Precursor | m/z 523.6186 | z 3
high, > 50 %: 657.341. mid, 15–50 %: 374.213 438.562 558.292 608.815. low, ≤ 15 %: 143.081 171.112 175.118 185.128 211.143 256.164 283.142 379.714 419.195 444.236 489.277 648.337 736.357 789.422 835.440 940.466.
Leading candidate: AALPTLN[Deamidated]ELRDAGAR (very strong, 98%)
Calculated mass: 1567.8318 Da | Bond coverage: 8 of 14 | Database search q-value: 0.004
Interpreted peaks: b2 at 143.081, y1 at 175.118, internal-AL at 185.128, internal-LP at 211.143, b3 at 256.164, y4 at 374.213, y7 2+ at 379.714, y12 3+ at 438.562, y8 2+ at 444.236, y10 2+ at 558.292, y11 2+ at 608.815, y12-H2O 2+ at 648.337, y12 2+ at 657.341

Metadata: Sample details: organism: Homo sapiens; material: dental calculus (ancient). Digestion enzyme: trypsin. The experiment used Q Exactive HF as its mass spectrometer.